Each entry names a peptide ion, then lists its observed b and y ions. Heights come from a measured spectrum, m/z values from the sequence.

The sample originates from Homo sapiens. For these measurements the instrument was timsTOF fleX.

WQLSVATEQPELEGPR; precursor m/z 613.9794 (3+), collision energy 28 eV
272.172 : 41 "y2"
329.193 : 39 "y3"
399.211 : 49 "y7(2+)"
428.229 : 37 "b3"
458.236 : 25 "y4"
463.241 : 40 "y8(2+)"
515.261 : 31 "b4"
527.762 : 46 "y9(2+)"
571.320 : 19 "y5"
578.286 : 11 "y10(2+)"
614.330 : 6 "b5"
685.367 : 44 "b6"
700.362 : 41 "y6"
786.414 : 23 "b7"
797.415 : 100 "y7"
915.457 : 19 "b8"
925.474 : 13 "y8"
1043.516 : 24 "b9"
1054.516 : 20 "y9"

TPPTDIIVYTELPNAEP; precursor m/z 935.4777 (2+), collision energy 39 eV
430.193 : 39 "y4"
512.235 : 49 "b5"
527.246 : 77 "y5"
625.319 : 46 "b6"
640.330 : 100 "y6"
738.403 : 52 "b7"
837.472 : 59 "b8"
870.420 : 61 "y8"
1000.535 : 67 "b9"
1033.484 : 36 "y9"
1101.583 : 45 "b10"
1132.552 : 46 "y10"
1230.625 : 39 "b11"
1343.709 : 84 "b12"
1554.805 : 52 "b14"

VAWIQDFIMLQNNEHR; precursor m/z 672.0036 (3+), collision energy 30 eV
651.325 : 52 "y10(2+)"
772.867 : 100 "y12(2+)"
797.365 : 30 "y6"
829.409 : 96 "y13(2+)"
922.449 : 62 "y14(2+)"
957.968 : 76 "y15(2+)"
1104.555 : 35 "b9"

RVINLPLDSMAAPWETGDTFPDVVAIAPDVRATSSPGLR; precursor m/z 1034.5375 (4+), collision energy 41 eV
570.316 : 42 "b10(2+)"
596.388 : 59 "b5"
605.834 : 70 "b11(2+)"
847.440 : 51 "b15(2+)"
854.989 : 62 "y17(2+)"
921.552 : 20 "b8"
961.029 : 70 "y19(2+)"
1034.512 : 100 "b19(2+)"
1085.087 : 40 "y21(2+)"
1142.600 : 55 "y22(2+)"
1171.111 : 77 "y23(2+)"
1221.635 : 58 "y24(2+)"
1281.698 : 93 "b12"
1286.156 : 35 "y25(2+)"

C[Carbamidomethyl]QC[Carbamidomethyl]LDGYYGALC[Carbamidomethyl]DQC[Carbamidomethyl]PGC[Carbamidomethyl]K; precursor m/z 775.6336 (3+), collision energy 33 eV
289.096 : 80 "b2"
461.218 : 44 "y4"
512.686 : 74 "y8(2+)"
562.211 : 32 "b4"
569.228 : 39 "y9(2+)"
621.248 : 48 "y5"
633.257 : 59 "y11(2+)"
677.238 : 48 "b5"
714.789 : 42 "y12(2+)"
734.260 : 30 "b6"
749.307 : 38 "y6"
864.334 : 100 "y7"
897.323 : 31 "b7"
1024.365 : 96 "y8"
1060.386 : 66 "b8"
1117.408 : 47 "b9"
1137.449 : 51 "y9"
1188.445 : 37 "b10"
1265.507 : 9 "y11"
1301.529 : 40 "b11"
1428.570 : 18 "y12"

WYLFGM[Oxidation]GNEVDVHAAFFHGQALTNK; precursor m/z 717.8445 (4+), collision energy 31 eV
350.150 : 100 "b2"
434.735 : 86 "y8(2+)"
463.234 : 39 "b3"
508.270 : 50 "y9(2+)"
546.325 : 22 "y5"
610.302 : 64 "b4"
617.322 : 31 "y11(2+)"
652.841 : 30 "y12(2+)"
667.324 : 30 "b5"
721.370 : 40 "y13(2+)"
731.405 : 46 "y7"
770.905 : 46 "y14(2+)"
814.359 : 18 "b6"
828.418 : 40 "y15(2+)"
868.464 : 28 "y8"
999.495 : 24 "y18(2+)"
1015.532 : 22 "y9"
1028.006 : 9 "y19(2+)"
1101.523 : 47 "y20(2+)"
1114.466 : 16 "b9"
1130.034 : 35 "y21(2+)"
1162.600 : 30 "y10"
1203.568 : 36 "y22(2+)"
1328.562 : 17 "b11"

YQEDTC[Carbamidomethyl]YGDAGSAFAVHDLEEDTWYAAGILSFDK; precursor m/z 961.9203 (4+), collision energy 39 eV
496.240 : 72 "y4"
609.324 : 43 "y5"
635.827 : 100 "y11(2+)"
722.408 : 63 "y6"
779.430 : 71 "y7"
797.277 : 11 "b6"
850.467 : 95 "y8"
921.504 : 43 "y9"
1084.567 : 26 "y10"
1105.026 : 36 "y19(2+)"
1381.053 : 48 "b24(2+)"